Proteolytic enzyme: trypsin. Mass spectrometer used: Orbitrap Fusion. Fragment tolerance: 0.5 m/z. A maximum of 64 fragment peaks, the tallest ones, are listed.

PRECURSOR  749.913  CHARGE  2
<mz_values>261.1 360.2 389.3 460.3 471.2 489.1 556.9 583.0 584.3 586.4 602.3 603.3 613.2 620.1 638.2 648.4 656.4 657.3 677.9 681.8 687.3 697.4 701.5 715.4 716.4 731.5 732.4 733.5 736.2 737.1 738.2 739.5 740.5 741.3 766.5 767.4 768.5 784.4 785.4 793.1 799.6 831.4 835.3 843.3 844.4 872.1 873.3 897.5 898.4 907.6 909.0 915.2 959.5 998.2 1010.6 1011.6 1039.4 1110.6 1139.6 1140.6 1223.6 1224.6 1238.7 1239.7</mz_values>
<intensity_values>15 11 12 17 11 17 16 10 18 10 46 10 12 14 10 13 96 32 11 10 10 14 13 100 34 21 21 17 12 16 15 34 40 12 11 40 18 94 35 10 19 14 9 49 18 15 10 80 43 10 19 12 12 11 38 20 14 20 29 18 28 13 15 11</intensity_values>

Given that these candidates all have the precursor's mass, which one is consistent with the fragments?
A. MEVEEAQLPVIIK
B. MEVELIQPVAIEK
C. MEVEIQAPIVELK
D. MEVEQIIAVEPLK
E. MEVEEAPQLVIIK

Candidate B: MEVELIQPVAIEK. Matched b and y fragment ions: 8 for A, 18 for B, 14 for C, 10 for D and 8 for E.

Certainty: 0.99
Peak annotations: 261.1 = b2 | 360.2 = b3 | 389.3 = y3 | 460.3 = y4 | 471.2 = b4-H2O | 489.1 = b4 | 584.3 = b5-H2O | 602.3 = b5 | 603.3 = b5 M+1 | 620.1 = y11++ | 656.4 = y6 | 657.3 = y6 M+1 | 687.3 = a6 | 697.4 = b6-H2O | 715.4 = b6 | 716.4 = b6 M+1 | 740.5 = parent-H2O++ | 767.4 = y7-NH3 | 768.5 = y7-NH3 M+1 | 784.4 = y7 | 785.4 = y7 M+1 | 843.3 = b7 | 844.4 = b7 M+1 | 897.5 = y8 | 898.4 = y8 M+1 | 1010.6 = y9 | 1011.6 = y9 M+1 | 1039.4 = b9 | 1110.6 = b10 | 1139.6 = y10 | 1140.6 = y10 M+1 | 1223.6 = b11 | 1224.6 = b11 M+1 | 1238.7 = y11 | 1239.7 = y11 M+1